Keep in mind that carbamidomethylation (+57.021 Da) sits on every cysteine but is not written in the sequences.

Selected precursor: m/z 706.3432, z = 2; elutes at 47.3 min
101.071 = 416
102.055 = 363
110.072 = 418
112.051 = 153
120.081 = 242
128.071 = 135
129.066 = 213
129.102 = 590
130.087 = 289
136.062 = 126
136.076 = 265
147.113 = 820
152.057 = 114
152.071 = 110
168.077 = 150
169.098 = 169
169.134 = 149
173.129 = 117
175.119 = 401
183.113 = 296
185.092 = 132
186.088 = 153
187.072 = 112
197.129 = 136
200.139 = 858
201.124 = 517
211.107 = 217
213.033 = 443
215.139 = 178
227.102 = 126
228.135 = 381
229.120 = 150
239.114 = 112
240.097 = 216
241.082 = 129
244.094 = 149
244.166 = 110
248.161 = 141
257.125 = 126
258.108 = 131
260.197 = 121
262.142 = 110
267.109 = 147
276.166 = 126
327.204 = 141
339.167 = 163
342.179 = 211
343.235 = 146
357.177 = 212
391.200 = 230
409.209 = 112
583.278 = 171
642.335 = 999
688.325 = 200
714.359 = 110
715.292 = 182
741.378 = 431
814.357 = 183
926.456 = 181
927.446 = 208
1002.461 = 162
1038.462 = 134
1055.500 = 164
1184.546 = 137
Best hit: NIEEGGAPGDEPVK 85% or other 15%
Chemical formula: C59H94N16O24; Monoisotopic mass: 1410.6627 Da; Intensity explained: 35%; Bonds covered: 6 of 13; Protein: Caveolin-1 (cav-1, Q94051); Taxon: Caenorhabditis elegans; Residues the ladder does not order: N1-I2, G5-A7, P8-E11, P12-V13
Fragment matches:
| m/z | ion |
|---|---|
| 200.139 | a2 |
| 147.113 | y1 |
| 129.102 | y1-H2O |
| 741.378 | y7 |
| 228.135 | b2 |
| 102.055 | E immonium |
| 130.087 | y1-NH3 |
| 211.107 | b2-NH3 |
| 357.177 | b3 |
| 926.456 | y10 |
| 1055.500 | y11 |
| 339.167 | b3-H2O |
| 186.088 | internal GGA |
| 244.094 | internal EGG |
| 343.235 | y3 |
| 1184.546 | y12 |

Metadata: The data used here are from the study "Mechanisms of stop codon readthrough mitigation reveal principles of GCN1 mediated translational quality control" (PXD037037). The study covers Caenorhabditis elegans and Homo sapiens. The peptides result from digestion with trypsin. Precursors were fragmented using HCD; instrument: Q Exactive HF.